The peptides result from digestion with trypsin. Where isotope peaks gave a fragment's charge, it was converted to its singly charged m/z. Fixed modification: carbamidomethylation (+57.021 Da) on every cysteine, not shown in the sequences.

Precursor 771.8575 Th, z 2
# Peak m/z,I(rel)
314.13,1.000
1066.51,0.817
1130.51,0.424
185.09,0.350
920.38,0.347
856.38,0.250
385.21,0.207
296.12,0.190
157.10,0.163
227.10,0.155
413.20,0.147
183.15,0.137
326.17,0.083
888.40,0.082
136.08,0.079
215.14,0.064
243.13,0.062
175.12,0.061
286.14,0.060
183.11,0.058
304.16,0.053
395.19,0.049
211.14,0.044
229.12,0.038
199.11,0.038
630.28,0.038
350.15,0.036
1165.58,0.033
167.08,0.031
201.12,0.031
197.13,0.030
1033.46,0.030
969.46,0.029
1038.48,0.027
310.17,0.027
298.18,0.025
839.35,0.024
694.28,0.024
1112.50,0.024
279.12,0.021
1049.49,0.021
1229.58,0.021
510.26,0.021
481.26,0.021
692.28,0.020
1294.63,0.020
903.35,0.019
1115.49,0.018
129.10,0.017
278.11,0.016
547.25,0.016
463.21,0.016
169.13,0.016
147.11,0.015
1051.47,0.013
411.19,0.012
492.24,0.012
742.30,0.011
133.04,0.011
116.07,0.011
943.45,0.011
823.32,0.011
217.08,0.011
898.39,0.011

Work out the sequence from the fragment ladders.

For the precursor at m/z 771.8575 in charge state 2+, the neutral mass is 1541.700 Da.

y series, read from the C-terminus, beginning at water plus a proton (19.018):
y1 175.12: +156.10 = R
y2 304.16: +129.04 = E
y4 547.25: +243.09 = possibly D + Q, or E + N, or G + W (order not shown)
y5 694.28: +147.03 = M(+15.99)
y6 823.32: +129.04 = E
y7 920.38: +97.06 = P
y8 1033.46: +113.08 = L/I
y9 1130.51: +97.05 = P
y10 1229.58: +99.07 = V
Intact peptide (MH+) less the final y ion: 313.13 = an open gap

b ladder, starting at 1.007 for a proton, read from the N-terminus:
b2 185.09: +184.08 = possibly P + S (order not shown)
b3 314.13: +129.04 = E
b4 413.20: +99.07 = V
b5 510.26: +97.06 = P

From these steps alone: <184.08>EVPLPEM[+15.9949]<243.09>ER. Any L could be I.

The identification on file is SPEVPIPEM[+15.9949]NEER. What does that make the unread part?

Gap 184.08 -> SP (184.085)
Gap 243.09 -> NE (243.086)
Whole peptide: calculated 1541.703 Da, measured 1541.700.

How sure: 0.99
Ion assignments: {"157.10": "a2", "167.08": "b2-H2O", "169.13": "int VP-CO", "175.12": "y1", "183.15": "int PI-CO", "185.09": "b2", "197.13": "int VP", "199.11": "int PE-CO", "201.12": "int EV-CO", "211.14": "int PI", "227.10": "int PE", "229.12": "int EV", "286.14": "a3", "296.12": "b3-H2O", "304.16": "y2", "314.13": "b3", "326.17": "int PEV", "385.21": "a4", "395.19": "b4-H2O", "413.20": "b4", "492.24": "b5-H2O", "510.26": "b5", "547.25": "y4", "630.28": "y5-CH4SO", "694.28": "y5", "823.32": "y6", "856.38": "y7-CH4SO", "903.35": "y7-NH3", "920.38": "y7", "969.46": "y8-CH4SO", "1033.46": "y8", "1066.51": "y9-CH4SO", "1112.50": "y9-H2O", "1130.51": "y9", "1165.58": "y10-CH4SO", "1229.58": "y10", "1294.63": "y11-CH4SO"}